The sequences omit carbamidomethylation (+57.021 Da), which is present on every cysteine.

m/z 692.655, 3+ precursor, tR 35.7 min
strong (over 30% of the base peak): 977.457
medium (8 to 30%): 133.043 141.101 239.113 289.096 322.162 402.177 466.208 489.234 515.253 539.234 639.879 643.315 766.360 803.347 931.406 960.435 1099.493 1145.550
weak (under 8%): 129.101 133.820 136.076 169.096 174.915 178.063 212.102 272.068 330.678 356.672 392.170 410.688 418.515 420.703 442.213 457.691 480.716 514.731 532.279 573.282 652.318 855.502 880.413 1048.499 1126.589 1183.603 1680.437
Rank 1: THYLQCQPAPNNLFCGR (confidence 99%)
Mods: only the fixed ones; Intensity explained: 82%; From protein: Chitin-binding type-2 domain-containing protein (pqn-74, Q9XUB6); Protein positions: 288-304; Precursor neutral mass: 2074.943 Da; Residues whose order the peaks leave open: T1-H2, C15-R17
Peak assignments: 133.043 [Imm-C(cam)], 136.076 [Imm-Y], 141.101 [internal PA-CO], 169.096 [internal PA], 212.102 [internal PN], 239.113 [b2], 289.096 [internal QC], 322.162 [b5 2+], 392.170 [y3], 402.177 [b3], 457.691 [b7-NH3 2+], 466.208 [b7 2+], 480.716 [y8-NH3 2+], 489.234 [y8 2+], 514.731 [b8 2+], 515.253 [b4], 539.234 [y4], 573.282 [y10 2+], 643.315 [b5], 652.318 [y5], 766.360 [y6], 803.347 [b6], 880.413 [y7], 931.406 [b7], 960.435 [y8-NH3], 977.457 [y8], 1048.499 [y9], 1099.493 [b9], 1145.550 [y10]

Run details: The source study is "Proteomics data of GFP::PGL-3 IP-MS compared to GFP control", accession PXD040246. Sample organism: Caenorhabditis elegans. The protease here was trypsin. MS instrument: Orbitrap Exploris 480 | fragmentation: HCD.